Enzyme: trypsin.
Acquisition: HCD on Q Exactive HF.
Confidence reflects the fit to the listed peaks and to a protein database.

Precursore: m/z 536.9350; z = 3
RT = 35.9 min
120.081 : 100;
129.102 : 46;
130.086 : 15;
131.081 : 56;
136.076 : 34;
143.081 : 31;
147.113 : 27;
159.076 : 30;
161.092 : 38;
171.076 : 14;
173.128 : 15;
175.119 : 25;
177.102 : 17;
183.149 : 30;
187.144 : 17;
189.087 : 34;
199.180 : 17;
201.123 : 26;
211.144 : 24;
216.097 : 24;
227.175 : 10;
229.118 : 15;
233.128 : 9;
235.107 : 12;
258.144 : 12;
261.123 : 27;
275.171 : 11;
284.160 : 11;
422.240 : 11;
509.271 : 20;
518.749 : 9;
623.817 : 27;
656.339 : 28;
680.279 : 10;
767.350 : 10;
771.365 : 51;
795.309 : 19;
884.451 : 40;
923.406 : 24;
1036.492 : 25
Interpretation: SAGFPIIKDC(cam)MVDR (very strong, 99%)
Modifications: carbamidomethylation on C10 | Molecular formula: C69H113N19O21S2 | Calculated mass: 1607.7800 Da | Mass error: +2.0 ppm | Explained intensity: 35% | Bond coverage: 8 of 13 | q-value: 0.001
Identified fragments:
mz,ion
120.081,imm(F)
131.081,a2
159.076,b2
175.119,y1
216.097,b3
518.749,y8++
623.817,y10++
680.279,y5
795.309,y6
923.406,y7
1036.492,y8